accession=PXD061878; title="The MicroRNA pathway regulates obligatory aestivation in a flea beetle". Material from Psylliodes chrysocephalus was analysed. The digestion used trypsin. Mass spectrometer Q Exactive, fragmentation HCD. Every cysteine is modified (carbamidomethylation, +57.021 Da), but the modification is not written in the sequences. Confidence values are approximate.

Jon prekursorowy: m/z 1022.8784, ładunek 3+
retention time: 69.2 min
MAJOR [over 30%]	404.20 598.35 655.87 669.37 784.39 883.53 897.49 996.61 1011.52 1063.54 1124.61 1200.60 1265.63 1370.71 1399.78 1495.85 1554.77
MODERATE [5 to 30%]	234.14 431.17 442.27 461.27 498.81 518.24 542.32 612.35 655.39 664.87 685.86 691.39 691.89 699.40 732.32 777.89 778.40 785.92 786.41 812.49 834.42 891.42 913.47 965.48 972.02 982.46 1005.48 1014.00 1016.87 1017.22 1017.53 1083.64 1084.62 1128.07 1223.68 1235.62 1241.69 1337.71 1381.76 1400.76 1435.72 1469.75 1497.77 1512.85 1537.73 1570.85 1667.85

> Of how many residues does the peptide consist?
Length: 29 residues.

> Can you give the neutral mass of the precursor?
A neutral mass of 3065.613 Da follows from (m/z − 1.00728) × 3.

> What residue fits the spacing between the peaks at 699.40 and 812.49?
A residue mass of 113.08, that of leucine or isoleucine (L/I), matches the observed gap of 113.09.

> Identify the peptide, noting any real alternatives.
KLENLTLALSSASAIGCNVINIDAHNLSK
Confidence: near certain, 99%

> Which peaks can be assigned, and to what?
234.14 = y2+ | 431.17 = int. GCNV | 442.27 = b8++ | 461.27 = y4+ | 498.81 = b9++ | 542.32 = b10++ | 598.35 = b5+ | 612.35 = y11++ | 655.87 = b13-H2O++ | 664.87 = b13++ | 669.37 = y6+ | 691.39 = b14-H2O++ | 691.89 = b14-NH3++ | 699.40 = b6+ | 777.89 = y14++ | 784.39 = y7+ | 812.49 = b7+ | 834.42 = y15++ | 883.53 = b8+ | 897.49 = y8+ | 913.47 = y17++ | 972.02 = b19++ | 996.61 = b9+ | 1011.52 = y9+ | 1016.87 = parent-H2O+++ | 1017.22 = parent-NH3+++ | 1083.64 = b10+ | 1124.61 = y10+ | 1128.07 = y22++ | 1223.68 = y11+ | 1241.69 = b12+ | 1337.71 = y12+ | 1381.76 = b14-H2O+ | 1399.78 = b14+ | 1469.75 = y28++ | 1495.85 = b15-NH3+ | 1497.77 = y13+ | 1512.85 = b15+ | 1537.73 = y14-NH3+ | 1554.77 = y14+ | 1667.85 = y15+